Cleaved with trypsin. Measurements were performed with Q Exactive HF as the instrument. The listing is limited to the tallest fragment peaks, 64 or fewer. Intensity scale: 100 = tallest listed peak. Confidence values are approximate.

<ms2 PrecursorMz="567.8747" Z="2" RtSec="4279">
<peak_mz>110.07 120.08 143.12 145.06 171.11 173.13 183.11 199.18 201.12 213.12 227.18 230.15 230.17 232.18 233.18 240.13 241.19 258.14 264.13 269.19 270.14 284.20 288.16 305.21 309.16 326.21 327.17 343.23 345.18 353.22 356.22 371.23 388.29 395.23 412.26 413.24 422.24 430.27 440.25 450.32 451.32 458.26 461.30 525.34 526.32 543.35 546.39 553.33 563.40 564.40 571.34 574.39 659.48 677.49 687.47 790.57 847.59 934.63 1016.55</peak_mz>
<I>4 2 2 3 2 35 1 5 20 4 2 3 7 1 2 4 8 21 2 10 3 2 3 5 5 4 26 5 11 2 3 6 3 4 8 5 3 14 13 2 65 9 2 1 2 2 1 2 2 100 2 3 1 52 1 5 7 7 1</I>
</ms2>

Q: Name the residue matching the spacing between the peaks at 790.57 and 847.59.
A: Taking the difference yields 57.02, in agreement with glycine (G), residue mass 57.02.

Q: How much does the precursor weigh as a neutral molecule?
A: It is 1133.735 Da, since (m/z − 1.00728) × 2 gives that value.

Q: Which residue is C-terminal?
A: K (lysine).

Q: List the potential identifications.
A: SLSGLILK[TMTpro] - high

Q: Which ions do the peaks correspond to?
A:
451.32  y(1)+
564.40  y(2)+
677.49  y(3)+
790.57  y(4)+
847.59  y(5)+
934.63  y(6)+
201.12  b(2)+
288.16  b(3)+
345.18  b(4)+
458.26  b(5)+
571.34  b(6)+
546.39  y(2)-H2O+
659.48  y(3)-H2O+
183.11  b(2)-H2O+
270.14  b(3)-H2O+
327.17  b(4)-H2O+
440.25  b(5)-H2O+
553.33  b(6)-H2O+
173.13  a(2)+
430.27  a(5)+
543.35  a(6)+
143.12  internal GL-CO
145.06  internal SG
171.11  internal GL
199.18  internal LI-CO
227.18  internal LI
240.13  internal LSG-H2O
258.14  internal LSG
284.20  internal GLI
371.23  internal LSGL
305.21  cleaved tag